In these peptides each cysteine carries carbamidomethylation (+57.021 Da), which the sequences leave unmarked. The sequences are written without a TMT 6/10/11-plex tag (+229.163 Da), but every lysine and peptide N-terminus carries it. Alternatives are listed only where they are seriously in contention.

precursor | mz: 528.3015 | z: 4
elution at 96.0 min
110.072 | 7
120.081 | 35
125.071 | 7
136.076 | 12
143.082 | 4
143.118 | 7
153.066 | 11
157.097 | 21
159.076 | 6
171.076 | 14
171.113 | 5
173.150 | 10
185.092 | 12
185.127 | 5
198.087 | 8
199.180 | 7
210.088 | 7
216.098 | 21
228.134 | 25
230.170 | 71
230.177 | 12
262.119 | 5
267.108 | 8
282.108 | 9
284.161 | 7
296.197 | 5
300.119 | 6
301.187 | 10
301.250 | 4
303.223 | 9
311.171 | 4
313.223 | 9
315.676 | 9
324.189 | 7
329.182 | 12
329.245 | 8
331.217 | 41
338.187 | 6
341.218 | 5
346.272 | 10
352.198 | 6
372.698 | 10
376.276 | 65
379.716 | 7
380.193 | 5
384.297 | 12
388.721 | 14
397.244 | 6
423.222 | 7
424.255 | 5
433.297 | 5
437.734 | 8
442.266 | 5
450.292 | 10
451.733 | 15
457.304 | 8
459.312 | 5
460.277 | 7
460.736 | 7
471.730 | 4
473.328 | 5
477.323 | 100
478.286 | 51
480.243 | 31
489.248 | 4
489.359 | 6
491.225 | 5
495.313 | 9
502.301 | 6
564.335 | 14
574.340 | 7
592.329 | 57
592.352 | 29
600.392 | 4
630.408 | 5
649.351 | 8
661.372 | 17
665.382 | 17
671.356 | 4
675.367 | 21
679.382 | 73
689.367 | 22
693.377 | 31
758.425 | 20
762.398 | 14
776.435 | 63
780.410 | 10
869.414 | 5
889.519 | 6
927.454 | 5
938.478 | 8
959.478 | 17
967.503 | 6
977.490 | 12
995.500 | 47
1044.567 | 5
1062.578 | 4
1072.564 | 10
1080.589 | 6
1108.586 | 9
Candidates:
#1 TFNTSTGGLLLPSDTK, 99%
PTMs: only the fixed ones | Precursor mass error: +2.2 ppm | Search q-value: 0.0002 | From protein: X-ray repair cross-complementing protein 6 (XRCC6, P12956) | Protein positions: 302-317 | Protein's organism: Homo sapiens | Precursor neutral mass: 2109.177 Da | Stretches of unproven order: T6-G7
Assigned peaks: 120.08 immonium F; 143.12 GL-28 internal; 157.10 PS-28 internal; 159.08 TG internal; 171.11 GL internal; 185.09 PS internal; 198.09 NT-18 internal; 216.10 NT internal; 228.13 GGL internal; 230.17 cleaved tag; 262.12 FN internal; 282.11 PSD-18 internal; 300.12 PSD internal; 303.22 a1; 329.18 TGGL internal; 331.22 b1; 341.22 GGLL internal; 376.28 y1; 379.72 y5-18^2; 388.72 y5^2; 450.29 a2; 459.31 y2-18; 460.28 b2-18; 477.32 y2; 478.29 b2; 564.34 a3; 574.34 y3-18; 592.33 b3; 592.35 y3; 661.37 y4-18; 665.38 a4; 675.37 b4-18; 679.38 y4; 693.38 b4; 758.43 y5-18; 762.40 b5-18; 776.44 y5; 780.41 b5; 889.52 y6; 938.48 b7; 967.50 a8; 977.49 b8-18; 995.50 b8; 1080.59 a9; 1108.59 b9

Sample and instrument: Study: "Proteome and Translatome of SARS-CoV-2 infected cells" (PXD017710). The biological material was derived from Homo sapiens. Sample conditions: run type: fraction series; material: cells; fraction: 6. The proteins underwent trypsin digestion. Tandem mass spectra were obtained on Q Exactive HF by means of HCD fragmentation.